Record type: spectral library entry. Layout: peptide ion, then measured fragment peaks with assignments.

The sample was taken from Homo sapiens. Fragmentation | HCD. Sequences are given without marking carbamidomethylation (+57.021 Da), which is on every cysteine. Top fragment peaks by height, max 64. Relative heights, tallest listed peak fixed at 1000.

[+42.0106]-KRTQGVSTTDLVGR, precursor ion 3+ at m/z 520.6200
<peaks>
116.070 / 49
129.102 / 108 "GV-CO internal"
143.081 / 52
143.117 / 126 "a1"
157.097 / 45 "GV internal"
158.091 / 62 "y1-NH3"
161.091 / 44 "ST-CO internal"
171.076 / 94 "ST-H2O internal"
171.112 / 43 "b1"
175.119 / 156 "y1"
185.091 / 68
189.086 / 76 "ST internal"
197.164 / 57
201.122 / 51 "DL-CO internal"
215.113 / 75 "y2-NH3"
217.081 / 40 "TD internal"
226.117 / 59
229.117 / 44 "DL internal"
230.112 / 58 "TQ internal"
232.139 / 263 "y2"
254.112 / 43
298.658 / 43 "b5-NH3 2+"
299.061 / 38
307.171 / 42 "b5 2+"
314.180 / 51 "y3-NH3"
321.680 / 43 "y6-H2O 2+"
327.212 / 75 "b2"
330.164 / 38 "TDL internal"
331.207 / 439 "y3"
334.196 / 152
342.709 / 271
363.199 / 118
369.137 / 56
406.714 / 104
428.262 / 37 "b3"
443.234 / 75 "RTQG internal"
444.291 / 844 "y4"
460.260 / 83
497.285 / 53
502.607 / 37
502.943 / 51
514.310 / 63
528.323 / 51 "a4"
542.300 / 117
556.317 / 147 "b4"
559.317 / 675 "y5"
585.344 / 179 "a5"
596.313 / 59 "b5-NH3"
613.338 / 1000 "b5"
641.371 / 36
642.359 / 35 "y6-H2O"
660.364 / 484 "y6"
684.412 / 382 "a6"
695.376 / 55 "y13 2+"
712.406 / 432 "b6"
725.388 / 79
761.411 / 163 "y7"
771.445 / 49 "a7"
781.427 / 79 "b7-H2O"
783.416 / 42
799.438 / 116 "b7"
812.421 / 326
848.443 / 357 "y8"
882.473 / 46 "b8-H2O"
</peaks>
Estimated probability: 0.99

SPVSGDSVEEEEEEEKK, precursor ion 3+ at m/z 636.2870
<peaks>
102.055 / 765 "imm. E"
110.072 / 563
120.081 / 265
129.066 / 82
129.103 / 679 "y1-H2O"
130.086 / 188 "y1-NH3"
133.061 / 90
136.076 / 495
137.117 / 1000
147.113 / 319 "y1"
155.128 / 89
157.097 / 513 "a2"
159.076 / 149
169.134 / 226
175.120 / 214
185.092 / 541 "b2"
185.128 / 205
187.072 / 73
187.108 / 196
189.087 / 70
197.129 / 95
198.088 / 74
199.072 / 72
201.087 / 74
201.124 / 153
213.088 / 230
215.140 / 194
217.082 / 90
226.119 / 69
227.067 / 79
229.118 / 92
231.098 / 152
240.135 / 176
241.082 / 209
245.077 / 260
251.103 / 189
259.093 / 232
260.089 / 81 "SGD internal"
266.154 / 77 "b3-H2O"
284.163 / 250 "b3"
314.171 / 260
328.114 / 74
329.194 / 74
365.229 / 90
409.207 / 71
543.242 / 72 "b6"
544.252 / 257
569.260 / 73
597.261 / 169
607.278 / 314 "y16 3+"
620.311 / 89
630.268 / 299 "b7"
630.610 / 95 "precursor-NH3 3+"
662.334 / 75 "y5"
683.310 / 168
741.332 / 78
768.827 / 193 "y13 2+"
769.345 / 74
791.367 / 193 "y6"
812.348 / 790 "y14 2+"
861.890 / 298 "y15 2+"
902.408 / 73 "y7-H2O"
1049.457 / 180 "y8"
1178.491 / 209 "y9"
</peaks>
Estimated probability: 0.99